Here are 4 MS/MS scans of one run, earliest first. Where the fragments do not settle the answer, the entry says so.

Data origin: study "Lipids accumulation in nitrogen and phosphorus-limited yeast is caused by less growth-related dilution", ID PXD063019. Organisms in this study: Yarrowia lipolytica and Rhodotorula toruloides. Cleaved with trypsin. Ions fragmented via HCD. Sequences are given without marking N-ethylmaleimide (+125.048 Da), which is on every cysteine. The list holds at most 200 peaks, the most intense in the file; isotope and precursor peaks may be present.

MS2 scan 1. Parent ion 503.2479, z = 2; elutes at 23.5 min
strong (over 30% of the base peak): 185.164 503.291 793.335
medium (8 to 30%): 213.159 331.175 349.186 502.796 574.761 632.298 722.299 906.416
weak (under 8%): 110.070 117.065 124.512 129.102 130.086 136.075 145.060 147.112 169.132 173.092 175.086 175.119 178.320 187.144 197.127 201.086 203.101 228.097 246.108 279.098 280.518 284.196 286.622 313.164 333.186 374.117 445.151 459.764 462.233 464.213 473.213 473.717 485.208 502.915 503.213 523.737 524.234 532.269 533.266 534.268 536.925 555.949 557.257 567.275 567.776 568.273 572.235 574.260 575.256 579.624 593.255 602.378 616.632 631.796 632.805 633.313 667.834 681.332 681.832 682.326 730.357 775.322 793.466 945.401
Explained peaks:
147.112	y1 +K
349.186	y2 +W[+15.9949]
464.213	y3 +D
593.255	y4 +E
722.299	y5 +E
793.335	y6 +A
906.416	y7 +I
213.159	b2 +VI
284.196	b3 +A
129.102	y1-18
130.086	y1-17
331.175	y2-18
775.322	y6-18
185.164	a2
173.092	int. AE-28
201.086	int. AE
374.117	int. EED
Peptide call: VIAEEDW[+15.9949]K
How sure: likely, 75%

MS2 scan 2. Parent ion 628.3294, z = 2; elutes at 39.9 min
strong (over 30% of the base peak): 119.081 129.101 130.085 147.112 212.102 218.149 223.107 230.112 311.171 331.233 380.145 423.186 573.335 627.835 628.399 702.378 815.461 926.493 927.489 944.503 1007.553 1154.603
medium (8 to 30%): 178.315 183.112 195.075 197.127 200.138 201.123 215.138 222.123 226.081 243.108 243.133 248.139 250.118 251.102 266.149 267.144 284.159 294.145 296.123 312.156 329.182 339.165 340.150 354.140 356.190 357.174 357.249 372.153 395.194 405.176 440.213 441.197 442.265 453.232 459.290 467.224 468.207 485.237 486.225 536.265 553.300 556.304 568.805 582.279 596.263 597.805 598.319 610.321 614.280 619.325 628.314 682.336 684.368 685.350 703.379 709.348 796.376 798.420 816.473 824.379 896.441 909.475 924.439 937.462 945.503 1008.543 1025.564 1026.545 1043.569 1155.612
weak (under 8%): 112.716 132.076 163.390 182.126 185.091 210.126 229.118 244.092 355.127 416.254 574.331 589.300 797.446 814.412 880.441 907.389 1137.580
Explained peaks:
147.112	y1 +K
218.149	y2 +A
331.233	y3 +I
459.290	y4 +Q
573.335	y5 +N
702.378	y6 +E
815.461	y7 +L
944.503	y8 +E
1043.569	y9 +V
1154.603	y10 +Q[-17.0265]
312.156	b3 +TQ[-17.0265]V
441.197	b4 +E
129.101	y1-18
130.085	y1-17
200.138	y2-18
201.123	y2-17
442.265	y4-17
556.304	y5-17
684.368	y6-18
685.350	y6-17
797.446	y7-18
926.493	y8-18
1025.564	y9-18
1026.545	y9-17
1137.580	y10-17
568.805	y10-18(2+)
195.075	b2-18
294.145	b3-18
423.186	b4-18
536.265	b5-18
185.091	a2
284.159	a3
619.325	precursor-18(2+)
215.138	int. EL-28
226.081	int. EN-18
229.118	int. VE
243.108	int. NQ
243.133	int. EL
244.092	int. EN
339.165	int. LEN-18
340.150	int. Q[-17.0265]VE
354.140	int. ENQ-18
356.190	int. NQI
357.174	int. LEN
372.153	int. ENQ
453.232	int. Q[-17.0265]VEL
485.237	int. LENQ
703.379	y6 isotope
927.489	y8-18 isotope
945.503	y8 isotope
1155.612	y10 isotope
Peptide call: TQ[-17.0265]VELENQIAK
How sure: unlikely, 25%

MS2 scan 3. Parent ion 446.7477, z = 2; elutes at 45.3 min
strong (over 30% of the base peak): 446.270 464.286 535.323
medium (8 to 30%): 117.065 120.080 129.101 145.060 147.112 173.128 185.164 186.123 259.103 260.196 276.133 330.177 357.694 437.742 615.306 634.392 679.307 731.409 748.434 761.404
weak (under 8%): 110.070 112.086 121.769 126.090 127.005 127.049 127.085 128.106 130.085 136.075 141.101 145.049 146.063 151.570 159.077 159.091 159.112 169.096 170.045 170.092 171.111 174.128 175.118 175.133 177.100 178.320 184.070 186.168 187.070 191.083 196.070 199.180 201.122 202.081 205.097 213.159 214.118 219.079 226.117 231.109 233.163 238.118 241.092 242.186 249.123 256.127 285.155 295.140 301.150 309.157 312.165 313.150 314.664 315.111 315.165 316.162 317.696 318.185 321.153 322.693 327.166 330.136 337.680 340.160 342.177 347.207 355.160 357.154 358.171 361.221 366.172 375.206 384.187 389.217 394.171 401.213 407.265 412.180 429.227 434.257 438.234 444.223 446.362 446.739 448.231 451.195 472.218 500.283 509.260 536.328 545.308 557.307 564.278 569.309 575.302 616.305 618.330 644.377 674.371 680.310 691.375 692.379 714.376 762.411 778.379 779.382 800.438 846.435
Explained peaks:
147.112	y1 +K
260.196	y2 +L
407.265	y3 +F
464.286	y4 +G
535.323	y5 +A
634.392	y6 +V
317.696	y6(2+)
748.434	y7 +N
145.060	b2 +GS
259.103	b3 +N
358.171	b4 +V
129.101	y1-18
130.085	y1-17
242.186	y2-18
731.409	y7-17
127.049	b2-18
241.092	b3-18
340.160	b4-18
412.180	b5-17
117.065	a2
231.109	a3
330.177	a4
437.742	precursor-18(2+)
438.234	precursor-17(2+)
171.111	int. VA
177.100	int. GF-28
184.070	int. SN-18
186.123	int. NV-28
202.081	int. SN
205.097	int. GF
214.118	int. NV
276.133	int. AGF
285.155	int. NVA
301.150	int. SNV
342.177	int. NVAG
389.217	int. AGFL
120.080	immonium F
146.063	b2 isotope
536.328	y5 isotope
Peptide call: GSNVAGFLK
How sure: confident, 99%
Modifications: none | Molecular formula: C40H65N11O12 | Theoretical neutral mass: 891.4814 Da | Order not shown by the fragments: G1-S2

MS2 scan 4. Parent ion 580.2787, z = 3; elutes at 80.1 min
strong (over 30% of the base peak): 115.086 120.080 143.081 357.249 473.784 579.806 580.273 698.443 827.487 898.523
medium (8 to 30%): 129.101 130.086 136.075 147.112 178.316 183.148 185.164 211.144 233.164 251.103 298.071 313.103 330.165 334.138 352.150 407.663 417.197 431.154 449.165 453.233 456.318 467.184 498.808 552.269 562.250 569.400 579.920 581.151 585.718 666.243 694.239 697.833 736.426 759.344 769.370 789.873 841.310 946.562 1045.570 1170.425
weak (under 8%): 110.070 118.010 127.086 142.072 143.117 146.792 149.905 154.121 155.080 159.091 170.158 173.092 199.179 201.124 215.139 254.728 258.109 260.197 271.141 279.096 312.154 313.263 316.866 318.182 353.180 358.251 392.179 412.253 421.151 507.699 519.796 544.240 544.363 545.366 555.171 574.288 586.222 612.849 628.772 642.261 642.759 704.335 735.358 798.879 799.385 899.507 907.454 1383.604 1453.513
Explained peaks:
147.112	y1 +K
260.197	y2 +I
357.249	y3 +P
456.318	y4 +V
569.400	y5 +I
698.443	y6 +E
827.487	y7 +E
898.523	y8 +A
798.879	y14(2+)
143.081	b2 +AA
271.141	b3 +Q
694.239	b7
841.310	b8 +F
1170.425	b11 +AEE
129.101	y1-18
130.086	y1-17
789.873	y14-18(2+)
115.086	a2
666.243	a7
183.148	int. PI-28
211.144	int. PI
318.182	int. GLF
120.080	immonium F
358.251	y3 isotope
799.385	y14(2+) isotope
Peptide call: AAQEAGLFAEEIVPIK, carrying an iron(III) ion in place of three protons (+52.911 Da) at an undetermined site
How sure: probable, 90%